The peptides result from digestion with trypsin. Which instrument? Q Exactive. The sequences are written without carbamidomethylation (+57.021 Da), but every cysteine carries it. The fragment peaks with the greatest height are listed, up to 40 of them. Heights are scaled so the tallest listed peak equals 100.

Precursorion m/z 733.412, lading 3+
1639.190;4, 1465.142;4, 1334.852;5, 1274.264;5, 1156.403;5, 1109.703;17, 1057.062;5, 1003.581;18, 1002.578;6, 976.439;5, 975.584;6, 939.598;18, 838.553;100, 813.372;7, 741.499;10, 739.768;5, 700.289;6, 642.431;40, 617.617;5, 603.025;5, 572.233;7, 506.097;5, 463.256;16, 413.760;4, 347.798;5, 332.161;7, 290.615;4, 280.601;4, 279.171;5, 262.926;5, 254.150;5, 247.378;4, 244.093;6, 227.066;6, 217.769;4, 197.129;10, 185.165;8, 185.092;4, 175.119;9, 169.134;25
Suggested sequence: DQDNVQLYLGLTPVGIAIIR
Confidence: confident, 99%
Formula: C99H164N26O30 | Monoisotopic mass: 2197.2107 Da | Backbone bonds with an ion: 11 of 19 | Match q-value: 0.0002 | Stretches of unproven order: D1-Q2, D3-V5, G10-L11, G15-I19
Peaks accounted for: int PV-CO at 169.134, y1 at 175.119, int PV at 197.129, b2-NH3 at 227.066, b2 at 244.093, int PVG at 254.150, b5 at 572.233, y6 at 642.431, b6 at 700.289, y7 at 741.499, b7 at 813.372, y8 at 838.553, y9 at 939.598, b8 at 976.439, y11 at 1109.703